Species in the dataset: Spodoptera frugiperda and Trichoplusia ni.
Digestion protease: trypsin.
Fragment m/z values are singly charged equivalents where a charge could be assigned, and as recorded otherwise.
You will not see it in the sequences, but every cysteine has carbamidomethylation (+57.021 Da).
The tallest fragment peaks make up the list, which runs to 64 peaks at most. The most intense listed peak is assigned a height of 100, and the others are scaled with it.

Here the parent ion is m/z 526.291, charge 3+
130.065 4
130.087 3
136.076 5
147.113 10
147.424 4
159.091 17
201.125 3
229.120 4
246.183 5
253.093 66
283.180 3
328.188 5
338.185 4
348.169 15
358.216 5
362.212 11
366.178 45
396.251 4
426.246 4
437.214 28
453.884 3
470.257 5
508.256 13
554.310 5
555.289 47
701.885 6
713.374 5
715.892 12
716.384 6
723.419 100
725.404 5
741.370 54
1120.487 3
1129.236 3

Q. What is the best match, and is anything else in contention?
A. {"RTPAEWIPRPPEK": "almost certain, 99%"}

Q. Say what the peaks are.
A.
130.09	y_1-NH3
147.11	y_1
159.09	immonium W
338.19	b_3-NH3
362.21	y_6(2+)
426.25	b_4
470.26	y_4
554.31	b_9(2+)
555.29	b_5
701.89	y_12-H2O(2+)
713.37	a_6
723.42	y_6
741.37	b_6

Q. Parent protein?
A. Lissencephaly-1 homolog (LOC118268889, A0A9R0D4A9, Spodoptera frugiperda), residues 89 to 101; the same sequence is also encoded elsewhere (other genes: 2).

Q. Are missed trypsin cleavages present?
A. Total missed: 1 (after R1).

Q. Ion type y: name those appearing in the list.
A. y1, y4 and y6.